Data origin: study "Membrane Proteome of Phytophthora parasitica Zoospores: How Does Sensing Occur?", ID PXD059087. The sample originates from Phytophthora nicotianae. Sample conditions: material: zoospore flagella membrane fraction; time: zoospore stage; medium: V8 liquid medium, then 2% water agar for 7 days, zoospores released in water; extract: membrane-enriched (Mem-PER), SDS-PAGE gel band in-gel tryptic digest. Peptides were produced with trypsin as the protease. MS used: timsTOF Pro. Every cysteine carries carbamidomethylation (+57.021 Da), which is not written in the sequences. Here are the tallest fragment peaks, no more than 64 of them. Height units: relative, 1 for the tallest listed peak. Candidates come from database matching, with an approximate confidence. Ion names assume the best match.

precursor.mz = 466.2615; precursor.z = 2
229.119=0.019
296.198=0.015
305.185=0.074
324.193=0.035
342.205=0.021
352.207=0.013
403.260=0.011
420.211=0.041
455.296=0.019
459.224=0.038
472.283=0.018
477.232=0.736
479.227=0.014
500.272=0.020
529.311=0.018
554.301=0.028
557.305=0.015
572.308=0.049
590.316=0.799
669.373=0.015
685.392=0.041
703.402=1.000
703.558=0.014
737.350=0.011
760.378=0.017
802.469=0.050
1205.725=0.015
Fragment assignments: b2 (229.119), y3 (305.185), b3-H2O (324.193), b3 (342.205), y7^2+ (352.207), y4 (420.211), y5-H2O (459.224), y5 (477.232), y6-H2O (572.308), y6 (590.316), y7-H2O (685.392), y7 (703.402), y8 (802.469)
Ranked matches:
#1 EVLLGDTGK (99%)
Modifications: none; Theoretical neutral mass: 930.5022 Da; Mass error: +6.7 ppm; Explained intensity: 93%; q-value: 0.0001; Residues the ladder does not order: T7-K9